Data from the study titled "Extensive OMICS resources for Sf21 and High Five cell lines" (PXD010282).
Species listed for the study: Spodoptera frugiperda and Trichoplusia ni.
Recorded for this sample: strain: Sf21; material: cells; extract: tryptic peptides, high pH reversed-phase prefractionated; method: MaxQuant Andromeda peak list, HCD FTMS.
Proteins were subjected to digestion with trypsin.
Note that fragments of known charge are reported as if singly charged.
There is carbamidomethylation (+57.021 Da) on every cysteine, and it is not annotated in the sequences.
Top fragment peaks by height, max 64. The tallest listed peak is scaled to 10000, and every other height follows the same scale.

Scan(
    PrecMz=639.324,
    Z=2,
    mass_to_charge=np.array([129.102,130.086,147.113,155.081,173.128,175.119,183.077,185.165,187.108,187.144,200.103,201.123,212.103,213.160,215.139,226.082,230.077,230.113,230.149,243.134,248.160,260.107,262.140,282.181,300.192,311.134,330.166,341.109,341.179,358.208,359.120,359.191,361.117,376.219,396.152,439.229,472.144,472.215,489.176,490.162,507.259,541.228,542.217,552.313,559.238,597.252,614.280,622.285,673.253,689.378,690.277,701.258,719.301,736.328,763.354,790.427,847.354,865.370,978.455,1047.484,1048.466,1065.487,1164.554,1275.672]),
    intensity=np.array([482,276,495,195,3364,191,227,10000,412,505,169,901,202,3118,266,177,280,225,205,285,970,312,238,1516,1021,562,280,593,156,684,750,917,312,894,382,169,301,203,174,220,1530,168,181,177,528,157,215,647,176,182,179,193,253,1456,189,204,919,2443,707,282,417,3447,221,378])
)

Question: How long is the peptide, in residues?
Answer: Peptide length = 11 residues.

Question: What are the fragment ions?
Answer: 147.113 y(1) +K, 248.160 y(2) +T, 376.219 y(3) +Q, 507.259 y(4) +M, 622.285 y(5) +D, 736.328 y(6) +N, 865.370 y(7) +E, 978.455 y(8) +I, 1065.487 y(9) +S, 1164.554 y(10) +V, 213.160 b(2) +LV, 300.192 b(3) +S, 129.102 y(1)-H2O, 130.086 y(1)-NH3, 230.149 y(2)-H2O, 358.208 y(3)-H2O, 359.191 y(3)-NH3, 719.301 y(6)-NH3, 847.354 y(7)-H2O, 1047.484 y(9)-H2O, 1048.466 y(9)-NH3, 282.181 b(3)-H2O, 185.165 a(2), 173.128 internal SI-CO, 187.108 internal VS, 201.123 internal SI, 212.103 internal QT-H2O, 215.139 internal IE-CO, 230.077 internal ND, 230.113 internal QT, 243.134 internal IE, 260.107 internal MQ, 330.166 internal SIE, 341.109 internal END-H2O, 359.120 internal END, 361.117 internal NDM, 489.176 internal NDMQ, 490.162 internal ENDM

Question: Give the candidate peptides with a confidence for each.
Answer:
1. LVSIENDMQTK, firm, 99%

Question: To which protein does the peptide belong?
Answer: Heat shock protein 75 kDa, mitochondrial (Hsp75, A0A5Q0TYX0, Spodoptera frugiperda), residues 555 to 565; it is shared, with other genes numbering 2.

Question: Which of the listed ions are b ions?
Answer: b2 and b3.